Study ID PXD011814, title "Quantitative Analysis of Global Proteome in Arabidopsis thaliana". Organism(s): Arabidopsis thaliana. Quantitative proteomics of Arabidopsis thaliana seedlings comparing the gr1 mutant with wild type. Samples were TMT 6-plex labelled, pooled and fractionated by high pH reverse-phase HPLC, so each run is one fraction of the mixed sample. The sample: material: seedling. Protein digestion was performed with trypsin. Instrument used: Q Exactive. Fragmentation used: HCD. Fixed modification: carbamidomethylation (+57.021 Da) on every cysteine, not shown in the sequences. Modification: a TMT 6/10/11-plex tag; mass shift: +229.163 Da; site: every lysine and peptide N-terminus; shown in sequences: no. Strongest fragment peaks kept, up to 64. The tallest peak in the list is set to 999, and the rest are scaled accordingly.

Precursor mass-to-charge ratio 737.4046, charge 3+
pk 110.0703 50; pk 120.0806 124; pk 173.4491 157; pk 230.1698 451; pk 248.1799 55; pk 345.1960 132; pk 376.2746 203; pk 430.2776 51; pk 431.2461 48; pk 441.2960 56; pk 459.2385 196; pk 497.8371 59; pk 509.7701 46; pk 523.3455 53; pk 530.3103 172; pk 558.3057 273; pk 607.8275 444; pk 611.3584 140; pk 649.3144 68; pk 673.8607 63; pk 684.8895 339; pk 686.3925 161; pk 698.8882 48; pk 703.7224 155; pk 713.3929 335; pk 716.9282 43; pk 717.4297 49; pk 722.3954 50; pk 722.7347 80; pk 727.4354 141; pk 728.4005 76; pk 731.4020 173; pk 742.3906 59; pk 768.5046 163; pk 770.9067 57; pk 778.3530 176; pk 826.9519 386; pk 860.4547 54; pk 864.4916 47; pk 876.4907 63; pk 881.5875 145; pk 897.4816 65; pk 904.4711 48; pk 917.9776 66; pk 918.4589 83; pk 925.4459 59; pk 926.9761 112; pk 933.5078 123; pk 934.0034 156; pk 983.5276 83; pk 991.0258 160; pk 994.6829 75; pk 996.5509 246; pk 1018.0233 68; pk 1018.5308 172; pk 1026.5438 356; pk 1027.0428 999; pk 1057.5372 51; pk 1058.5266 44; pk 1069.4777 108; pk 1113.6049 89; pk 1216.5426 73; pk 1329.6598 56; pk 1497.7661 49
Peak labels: 110.0703 = imm H; 120.0806 = imm F; 230.1698 = whole tag; 345.1960 = b1+; 376.2746 = y1+; 431.2461 = a2+; 459.2385 = b2+; 523.3455 = y2+; 530.3103 = a3+; 558.3057 = b3+; 727.4354 = y4+; 731.4020 = precursor-H2O+++; 742.3906 = b11++; 770.9067 = b12++; 826.9519 = y12++; 864.4916 = y5+; 876.4907 = y13++; 917.9776 = b14++; 933.5078 = y14++; 934.0034 = y14++ 13C; 1018.5308 = b7+; 1329.6598 = y9+
Match: DNVPLIDVTQHGFFK plus a sodium ion in place of a proton (+21.982 Da), site not determined
Confidence: 90%
Observed mass: 2209.192 Da